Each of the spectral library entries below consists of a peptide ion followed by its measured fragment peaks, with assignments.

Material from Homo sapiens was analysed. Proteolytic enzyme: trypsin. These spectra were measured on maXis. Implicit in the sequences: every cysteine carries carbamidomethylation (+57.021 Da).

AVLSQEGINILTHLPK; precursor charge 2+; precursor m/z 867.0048
223.158[2] 246.169[3] 317.149[3] 347.153[2] 351.176[2]
357.255[2] [y3] 363.299[2] 371.237[2] 399.153[2] 425.151[2]
426.265[3] 465.279[2] [int(ILTH)] 499.287[3] [b5] 515.289[2] 518.299[2]
524.255[2] 568.285[2] 593.283[3] 595.356[6] [y5] 610.317[3] [b6-H2O]
628.332[2] [b6] 630.332[2] 648.373[2] 665.433[2] 667.336[2] [b7-H2O]
672.878[6] [y12-H2O 2+] 685.351[2] [b7] 708.439[10] [y6] 708.724[2] 725.404[2] [y13 2+]
725.911[8] 749.444[3] 770.443[2] 781.952[6] [y14 2+] 816.003[4]
816.718[3] 820.434[2] 822.541[3] 859.491[3] 862.510[2]
864.540[3] 935.576[4] [y8] 987.604[2] 989.634[2] 997.490[2]
1028.612[2] 1101.652[4] 1105.673[12] [y10] 1108.687[2] 1152.598[2]
1206.665[2] 1233.704[2] 1234.707[4] [y11] 1332.731[2] 1346.746[5]
1362.781[2] [y12] 1363.784[2] [y12 isotope] 1371.505[3] 1422.738[5] 1489.857[6] [b14]
1562.879[2] [y14] 1563.901[9] 1661.949[5] [y15] 1732.992[100] [prec]
Estimated probability: 99%